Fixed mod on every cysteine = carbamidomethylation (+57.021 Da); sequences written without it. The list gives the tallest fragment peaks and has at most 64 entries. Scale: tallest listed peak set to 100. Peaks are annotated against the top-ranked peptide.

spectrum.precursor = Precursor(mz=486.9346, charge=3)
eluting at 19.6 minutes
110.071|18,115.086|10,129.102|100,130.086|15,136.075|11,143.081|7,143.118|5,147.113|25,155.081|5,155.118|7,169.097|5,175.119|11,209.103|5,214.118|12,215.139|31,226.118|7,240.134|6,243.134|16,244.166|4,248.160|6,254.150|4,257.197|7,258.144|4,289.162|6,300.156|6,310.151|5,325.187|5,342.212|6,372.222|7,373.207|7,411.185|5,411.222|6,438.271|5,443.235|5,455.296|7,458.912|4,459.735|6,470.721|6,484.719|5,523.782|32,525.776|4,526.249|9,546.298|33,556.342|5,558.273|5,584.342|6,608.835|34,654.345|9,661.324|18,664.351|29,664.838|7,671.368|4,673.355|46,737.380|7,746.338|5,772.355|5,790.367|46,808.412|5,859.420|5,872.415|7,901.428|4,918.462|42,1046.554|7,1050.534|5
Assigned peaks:
ion	m/z
y1	175.12
int(VN)	214.12
a2	215.14
int(KE-H2O)	240.13
b2	243.13
int(KK)	257.20
int(KE)	258.14
y2	289.16
b3	300.16
y8²⁺	459.74
y9²⁺	523.78
y5	546.30
y11²⁺	608.84
y6	661.32
y12-H2O²⁺	664.35
y12-NH3²⁺	664.84
y12²⁺	673.36
y7-H2O	772.36
y7	790.37
y8-NH3	901.43
y8	918.46
y9	1046.55
Suggested sequence: IEGIKKEDGTVNR
ID confidence: 99%
Mods: none; Chemical formula: C61H107N19O22; Cleavages seen: 10 of 12; Protein's organism: Homo sapiens; Observed mass: 1457.782 Da; Order not shown by the fragments: G9-V11

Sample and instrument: Species sampled: Homo sapiens. Sample conditions: clinical group: histologically normal; time: adult; material: spinal cord; extract: basic reversed-phase peptide fractionation; method: basic reversed-phase fractionation, LTQ Orbitrap Elite; fraction: 18. Proteins were subjected to digestion with trypsin. For these spectra the fragmentation method was HCD.